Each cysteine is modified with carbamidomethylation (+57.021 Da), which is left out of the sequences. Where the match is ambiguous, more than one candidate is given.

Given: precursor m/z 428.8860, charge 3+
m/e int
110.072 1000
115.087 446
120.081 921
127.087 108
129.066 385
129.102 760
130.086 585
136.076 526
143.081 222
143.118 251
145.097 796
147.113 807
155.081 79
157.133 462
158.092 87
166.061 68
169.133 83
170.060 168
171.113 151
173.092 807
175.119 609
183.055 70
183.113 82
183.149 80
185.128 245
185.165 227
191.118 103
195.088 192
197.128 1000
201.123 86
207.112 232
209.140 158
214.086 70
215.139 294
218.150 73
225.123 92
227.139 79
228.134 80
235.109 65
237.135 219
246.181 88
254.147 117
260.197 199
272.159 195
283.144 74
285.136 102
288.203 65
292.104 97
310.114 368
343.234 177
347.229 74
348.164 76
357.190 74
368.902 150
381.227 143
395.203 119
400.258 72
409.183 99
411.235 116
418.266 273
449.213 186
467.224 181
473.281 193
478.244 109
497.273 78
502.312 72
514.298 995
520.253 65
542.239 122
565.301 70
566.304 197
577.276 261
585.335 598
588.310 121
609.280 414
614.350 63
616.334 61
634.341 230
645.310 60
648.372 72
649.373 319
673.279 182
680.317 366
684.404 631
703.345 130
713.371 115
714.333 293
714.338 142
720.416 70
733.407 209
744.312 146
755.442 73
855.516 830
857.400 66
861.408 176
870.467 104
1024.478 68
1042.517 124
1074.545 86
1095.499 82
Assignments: y1 147.11; y2 260.20; y3 347.23; y4 418.27; y6 634.34; y7 733.41; y8 870.47; y10 1042.52; y1-H2O 129.10; y1-NH3 130.09; y4-H2O 400.26; y4-NH3^2 201.12; y6-H2O 616.33; b2-H2O 225.12; a2 215.14; immonium H 110.07
Best match: EIDGHVSEASLK
Match confidence: almost certain
Mods: none
Chemical formula: C54H89N15O21
Theoretical neutral mass: 1283.6357 Da
Bonds covered: 8 of 11
Observed mass: 1283.636 Da
Order not shown by the fragments: E1-I2, D3-G4, S7-E8

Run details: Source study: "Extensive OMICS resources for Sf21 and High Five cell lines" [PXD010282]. Species in the dataset: Spodoptera frugiperda and Trichoplusia ni. Sample details: strain: Sf21; material: cells; extract: tryptic peptides, high pH reversed-phase prefractionated; method: MaxQuant Andromeda peak list, HCD FTMS. Protein cleavage by trypsin. Multiply charged fragments may be listed at their singly charged m/z, since the data were charge-deconvoluted.